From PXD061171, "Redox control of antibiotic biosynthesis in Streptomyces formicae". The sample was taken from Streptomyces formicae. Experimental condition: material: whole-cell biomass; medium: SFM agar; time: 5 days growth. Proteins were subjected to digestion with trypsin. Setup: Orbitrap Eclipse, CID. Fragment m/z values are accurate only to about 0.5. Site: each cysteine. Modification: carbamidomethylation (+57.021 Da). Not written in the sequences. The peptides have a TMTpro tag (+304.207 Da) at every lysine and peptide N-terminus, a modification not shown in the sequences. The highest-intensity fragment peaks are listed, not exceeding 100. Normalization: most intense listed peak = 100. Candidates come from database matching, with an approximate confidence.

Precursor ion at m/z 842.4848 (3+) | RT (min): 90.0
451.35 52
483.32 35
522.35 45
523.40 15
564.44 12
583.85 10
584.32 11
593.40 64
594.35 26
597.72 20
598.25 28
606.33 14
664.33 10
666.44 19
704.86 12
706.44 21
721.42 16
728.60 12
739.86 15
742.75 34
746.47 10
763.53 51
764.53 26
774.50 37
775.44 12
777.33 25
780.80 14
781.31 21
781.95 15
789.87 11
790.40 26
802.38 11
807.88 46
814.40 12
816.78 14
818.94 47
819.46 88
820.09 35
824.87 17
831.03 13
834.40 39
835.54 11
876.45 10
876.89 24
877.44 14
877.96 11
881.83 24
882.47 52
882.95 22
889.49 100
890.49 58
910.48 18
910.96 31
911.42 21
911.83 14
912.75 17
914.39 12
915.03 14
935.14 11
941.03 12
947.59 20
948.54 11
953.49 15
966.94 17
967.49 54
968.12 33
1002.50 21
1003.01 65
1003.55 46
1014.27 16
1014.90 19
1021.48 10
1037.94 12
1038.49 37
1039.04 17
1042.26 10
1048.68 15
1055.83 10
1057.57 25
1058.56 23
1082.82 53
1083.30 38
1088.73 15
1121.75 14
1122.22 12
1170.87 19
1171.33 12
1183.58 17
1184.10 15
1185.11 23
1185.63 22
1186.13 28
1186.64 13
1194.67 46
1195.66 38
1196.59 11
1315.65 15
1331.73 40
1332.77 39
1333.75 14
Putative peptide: LLQDDPAHPWTIAGLAAK
ID confidence: 99%
Chemical formula: C104[13C]14H187N25[15N]4O31; Calculated mass: 2524.4299 Da; Neutral mass: 2524.433 Da
Matched peaks:
  451.35 y1
  522.35 y2
  523.40 y2 iso1
  593.40 y3
  594.35 y3 iso1
  666.44 y10^2+
  706.44 y4
  746.47 y5-NH3 or a4
  763.53 y5
  764.53 y5 iso1
  774.50 b4
  775.44 b4 iso1
  789.87 b11^2+
  819.46 y13^2+
  834.40 y6
  835.54 y6 iso1
  876.45 y14^2+
  882.47 b13^2+
  889.49 b5
  890.49 b5 iso1
  910.96 b14^2+
  947.59 y7
  948.54 y7 iso1
  967.49 b15^2+
  1003.01 b16^2+
  1038.49 b17^2+
  1048.68 y8
  1057.57 b7
  1194.67 b8
  1195.66 b8 iso1
  1331.73 y10
  1332.77 y10 iso1